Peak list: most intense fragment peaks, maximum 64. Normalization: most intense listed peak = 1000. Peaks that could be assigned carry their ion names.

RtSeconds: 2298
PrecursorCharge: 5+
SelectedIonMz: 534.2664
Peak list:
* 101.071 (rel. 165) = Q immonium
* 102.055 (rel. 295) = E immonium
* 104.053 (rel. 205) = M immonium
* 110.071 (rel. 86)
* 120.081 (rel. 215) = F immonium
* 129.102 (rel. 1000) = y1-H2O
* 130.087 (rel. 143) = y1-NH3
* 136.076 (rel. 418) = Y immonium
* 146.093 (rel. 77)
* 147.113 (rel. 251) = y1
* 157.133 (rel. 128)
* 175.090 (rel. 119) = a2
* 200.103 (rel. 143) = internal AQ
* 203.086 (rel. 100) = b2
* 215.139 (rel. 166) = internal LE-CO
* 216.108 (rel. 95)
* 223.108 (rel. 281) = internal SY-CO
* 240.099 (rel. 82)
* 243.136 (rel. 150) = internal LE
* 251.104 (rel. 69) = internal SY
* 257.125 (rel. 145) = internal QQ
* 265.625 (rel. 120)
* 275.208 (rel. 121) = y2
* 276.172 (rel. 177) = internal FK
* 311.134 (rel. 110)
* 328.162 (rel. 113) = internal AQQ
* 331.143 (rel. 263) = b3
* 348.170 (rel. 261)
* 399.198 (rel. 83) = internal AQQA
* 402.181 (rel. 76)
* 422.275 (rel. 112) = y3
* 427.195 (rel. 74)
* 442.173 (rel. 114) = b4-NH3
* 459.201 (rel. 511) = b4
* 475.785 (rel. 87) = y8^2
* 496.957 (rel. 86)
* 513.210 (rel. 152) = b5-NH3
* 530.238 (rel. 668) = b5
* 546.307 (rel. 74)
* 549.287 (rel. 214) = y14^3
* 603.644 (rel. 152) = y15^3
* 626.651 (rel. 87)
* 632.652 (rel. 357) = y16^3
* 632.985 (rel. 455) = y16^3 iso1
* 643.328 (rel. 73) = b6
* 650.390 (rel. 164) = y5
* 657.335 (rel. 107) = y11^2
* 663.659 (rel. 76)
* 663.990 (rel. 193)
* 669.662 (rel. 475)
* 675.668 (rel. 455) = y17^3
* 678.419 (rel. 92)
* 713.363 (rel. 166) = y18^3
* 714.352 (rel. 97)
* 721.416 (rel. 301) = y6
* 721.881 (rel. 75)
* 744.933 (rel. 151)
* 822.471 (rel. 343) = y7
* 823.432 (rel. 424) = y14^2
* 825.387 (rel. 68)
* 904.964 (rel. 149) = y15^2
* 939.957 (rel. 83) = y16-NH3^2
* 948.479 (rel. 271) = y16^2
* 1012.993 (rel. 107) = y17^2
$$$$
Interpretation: MAQQALESYGFKMCEKTADIFKK, 0.99
Modified residues: none | Molecular formula: C118H187N29O35S3 | Calculated monoisotopic mass: 2666.2907 Da | Error: +1.9 ppm | Bond coverage: 16 of 22 | Protein match: Formate acetyltransferase (Amuc_1543, B2ULH7) | Protein positions: 124-146 | Organism: Akkermansia muciniphila | Measured neutral mass: 2666.296 Da

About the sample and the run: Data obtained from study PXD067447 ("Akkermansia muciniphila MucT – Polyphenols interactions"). The sample comes from Akkermansia muciniphila ATCC BAA-835. Recorded for this sample: strain: MucT (ATCC BAA-835); material: cells; medium: basal medium; treatment: vehicle control; time: 21 h. Protease for the digest: trypsin. Spectra from Orbitrap Exploris 480, fragmentation method HCD.